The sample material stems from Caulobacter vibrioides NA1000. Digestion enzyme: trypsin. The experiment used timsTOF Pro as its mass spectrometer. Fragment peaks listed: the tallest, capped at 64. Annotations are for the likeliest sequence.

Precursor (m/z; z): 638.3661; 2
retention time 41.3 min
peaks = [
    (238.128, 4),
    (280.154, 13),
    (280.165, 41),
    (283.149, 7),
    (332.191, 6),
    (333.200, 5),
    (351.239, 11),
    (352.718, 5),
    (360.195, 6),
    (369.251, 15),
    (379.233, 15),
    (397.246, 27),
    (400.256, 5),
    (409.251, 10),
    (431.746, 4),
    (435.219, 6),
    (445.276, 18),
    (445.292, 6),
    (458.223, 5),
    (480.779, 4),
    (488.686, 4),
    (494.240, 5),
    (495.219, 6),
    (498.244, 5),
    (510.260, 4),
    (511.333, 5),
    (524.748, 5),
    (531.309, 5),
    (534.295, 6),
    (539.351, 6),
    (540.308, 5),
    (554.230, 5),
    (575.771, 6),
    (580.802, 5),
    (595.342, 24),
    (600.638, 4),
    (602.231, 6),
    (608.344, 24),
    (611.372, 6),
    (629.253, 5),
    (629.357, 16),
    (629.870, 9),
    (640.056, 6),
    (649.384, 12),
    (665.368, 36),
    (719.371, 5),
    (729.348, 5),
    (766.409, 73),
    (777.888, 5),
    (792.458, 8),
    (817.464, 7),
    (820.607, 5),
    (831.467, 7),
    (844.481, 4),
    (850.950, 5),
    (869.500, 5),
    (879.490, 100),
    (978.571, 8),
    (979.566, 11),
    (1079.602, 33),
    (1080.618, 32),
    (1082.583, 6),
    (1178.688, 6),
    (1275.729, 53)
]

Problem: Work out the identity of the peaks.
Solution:
  332.191 y(4)
  445.276 y(5)
  608.344 y(6)
  665.368 y(7)
  766.409 y(8)
  879.490 y(9)
  978.571 y(10)
  1079.602 y(11)
  540.308 y(11)^2
  1178.688 y(12)
  397.246 b(4)
  611.372 b(6)
  831.467 b(8)
  431.746 y(9)-17^2
  480.779 y(10)-18^2
  531.309 y(11)-18^2
  280.165 b(3)-18
  379.233 b(4)-18
  369.251 a(4)
  629.357 precursor-18^2
  1275.729 precursor

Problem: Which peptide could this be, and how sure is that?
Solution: PVTVLTGYLGAGK
Match confidence: 99%
Alternative assignments: n/a

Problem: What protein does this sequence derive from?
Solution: Low-affinity zinc transport protein (CCNA_00323, A0A0H3C3B1), residues 12 to 24.

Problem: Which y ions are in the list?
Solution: y4, y5, y6, y7, y8, y9, y10, y11 and y12.

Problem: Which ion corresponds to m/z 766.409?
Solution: Ion y(8) is the peak at m/z 766.409: the last 8 residues (TGYLGAGK), charge 1+.